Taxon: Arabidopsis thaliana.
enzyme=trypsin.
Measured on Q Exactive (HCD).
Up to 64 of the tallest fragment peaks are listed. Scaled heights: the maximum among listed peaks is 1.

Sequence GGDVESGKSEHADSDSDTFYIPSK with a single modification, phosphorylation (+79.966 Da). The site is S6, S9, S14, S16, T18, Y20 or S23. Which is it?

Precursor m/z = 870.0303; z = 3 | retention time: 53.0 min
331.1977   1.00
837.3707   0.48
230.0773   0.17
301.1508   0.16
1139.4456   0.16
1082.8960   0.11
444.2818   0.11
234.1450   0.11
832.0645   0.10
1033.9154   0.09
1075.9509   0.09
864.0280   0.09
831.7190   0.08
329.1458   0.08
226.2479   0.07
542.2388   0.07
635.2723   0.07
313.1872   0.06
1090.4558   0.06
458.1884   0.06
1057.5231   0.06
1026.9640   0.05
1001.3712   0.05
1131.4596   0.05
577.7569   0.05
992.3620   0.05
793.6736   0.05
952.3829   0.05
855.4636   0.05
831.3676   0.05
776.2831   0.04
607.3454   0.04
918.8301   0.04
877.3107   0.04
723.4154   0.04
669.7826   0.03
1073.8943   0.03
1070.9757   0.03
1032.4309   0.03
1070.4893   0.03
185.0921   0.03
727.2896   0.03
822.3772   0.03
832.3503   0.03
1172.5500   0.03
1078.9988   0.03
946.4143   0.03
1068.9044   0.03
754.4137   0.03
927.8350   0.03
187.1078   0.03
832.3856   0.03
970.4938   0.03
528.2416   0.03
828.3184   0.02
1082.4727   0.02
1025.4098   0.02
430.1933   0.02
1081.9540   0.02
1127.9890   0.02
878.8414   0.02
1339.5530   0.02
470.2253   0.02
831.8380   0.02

The evidence from b(15)^2 at 776.2831, y(9) at 1057.5231 and y(10) at 1172.5500 fits S14 and not S16. The ion evidence from b(15)^2 at 776.2831, y(7) at 855.4636 and y(9) at 1057.5231 matches a modified S14 and not a modification on T18. It is S14, and not S9, that fits b(11)^2 at 542.2388, b(12)^2 at 577.7569 and b(13)^2 at 635.2723. The site turns out to be S14: GGDVESGKSEHADS(+79.97)DSDTFYIPSK.

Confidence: 99%
Identified fragments:
mz,ion
234.1450,y(2)
331.1977,y(3)
444.2818,y(4)
607.3454,y(5)
754.4137,y(6)
855.4636,y(7)
970.4938,y(8)
1057.5231,y(9)
1172.5500,y(10)
1339.5530,y(11)
831.8380,y(14)^2
1032.4309,y(18)^2
1075.9509,y(19)^2
793.6736,y(21)^3
230.0773,b(3)
329.1458,b(4)
458.1884,b(5)
946.4143,b(10)
542.2388,b(11)^2
577.7569,b(12)^2
635.2723,b(13)^2
776.2831,b(15)^2
877.3107,b(17)^2
927.8350,b(18)^2
1001.3712,b(19)^2
1082.8960,b(20)^2
1139.4456,b(21)^2
313.1872,y(3)-H2O
1026.9640,y(19)-H3PO4^2
1131.4596,y(20)-H2O^2
669.7826,b(14)-H3PO4^2
727.2896,b(15)-H3PO4^2
828.3184,b(17)-H3PO4^2
878.8414,b(18)-H3PO4^2
918.8301,b(18)-H2O^2
952.3829,b(19)-H3PO4^2
992.3620,b(19)-H2O^2
1033.9154,b(20)-H3PO4^2
1073.8943,b(20)-H2O^2
1090.4558,b(21)-H3PO4^2
301.1508,a(4)
430.1933,a(5)
837.3707,parent-H3PO4^3
864.0280,parent-H2O^3
185.0921,PS internal